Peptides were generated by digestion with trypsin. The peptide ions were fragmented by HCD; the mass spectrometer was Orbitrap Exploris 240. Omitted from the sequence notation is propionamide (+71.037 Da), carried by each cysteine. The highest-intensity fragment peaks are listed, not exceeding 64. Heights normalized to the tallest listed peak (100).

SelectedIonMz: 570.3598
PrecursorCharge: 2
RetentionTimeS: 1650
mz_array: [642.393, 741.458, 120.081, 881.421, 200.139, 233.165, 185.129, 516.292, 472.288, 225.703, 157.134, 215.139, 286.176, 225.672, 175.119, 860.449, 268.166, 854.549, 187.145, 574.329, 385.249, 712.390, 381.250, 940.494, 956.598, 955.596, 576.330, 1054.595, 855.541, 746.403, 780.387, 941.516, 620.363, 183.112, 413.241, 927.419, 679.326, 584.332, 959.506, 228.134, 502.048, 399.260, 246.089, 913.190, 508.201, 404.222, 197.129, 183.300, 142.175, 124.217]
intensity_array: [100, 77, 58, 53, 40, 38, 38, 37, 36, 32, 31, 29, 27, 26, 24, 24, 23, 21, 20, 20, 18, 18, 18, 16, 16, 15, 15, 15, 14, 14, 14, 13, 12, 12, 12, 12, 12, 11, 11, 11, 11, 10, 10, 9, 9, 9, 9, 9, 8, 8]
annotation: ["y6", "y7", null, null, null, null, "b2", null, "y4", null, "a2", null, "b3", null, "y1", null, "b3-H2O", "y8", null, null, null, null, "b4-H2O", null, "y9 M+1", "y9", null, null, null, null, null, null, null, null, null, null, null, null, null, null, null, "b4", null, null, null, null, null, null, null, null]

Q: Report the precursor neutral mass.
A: 1138.705 Da, the result of (m/z minus 1.00728) times 2.

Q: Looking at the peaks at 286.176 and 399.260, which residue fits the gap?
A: Difference 113.084, in line with leucine or isoleucine (L/I) (residue mass 113.084).

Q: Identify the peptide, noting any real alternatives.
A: ALTLVAVSPLR (confidence 0.99)

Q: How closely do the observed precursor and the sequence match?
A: The expected m/z is 570.3610, making the error -2.1 ppm.

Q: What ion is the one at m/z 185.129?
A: The m/z 185.129 peak is b2, meaning the first 2 residues (AL), charge 1+.